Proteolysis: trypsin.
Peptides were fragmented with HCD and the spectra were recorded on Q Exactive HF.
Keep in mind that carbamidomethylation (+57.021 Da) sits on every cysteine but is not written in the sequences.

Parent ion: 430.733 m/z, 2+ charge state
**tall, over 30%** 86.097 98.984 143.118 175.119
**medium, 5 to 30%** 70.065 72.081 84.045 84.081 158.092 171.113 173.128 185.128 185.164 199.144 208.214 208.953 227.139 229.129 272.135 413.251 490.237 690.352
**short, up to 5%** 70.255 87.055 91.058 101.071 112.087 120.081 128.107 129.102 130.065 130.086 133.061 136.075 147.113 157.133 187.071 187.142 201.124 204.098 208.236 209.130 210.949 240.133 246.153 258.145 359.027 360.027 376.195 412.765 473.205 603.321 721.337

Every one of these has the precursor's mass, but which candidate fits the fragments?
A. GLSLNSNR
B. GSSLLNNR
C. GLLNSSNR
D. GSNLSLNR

Which one? A, GLSLNSNR. For the b and y ions, the match counts are 7 for A, 1 for B, 4 for C and 1 for D.

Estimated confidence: 0.98
Ions assigned:
175.12,y1
376.20,y3
490.24,y4
603.32,y5
690.35,y6
171.11,b2
258.15,b3
158.09,y1-NH3
272.14,y2-NH3
473.21,y4-NH3
240.13,b3-H2O
143.12,a2
173.13,internal LS-CO
201.12,internal LS
86.10,imm L/I
87.06,imm N
112.09,imm R-NH3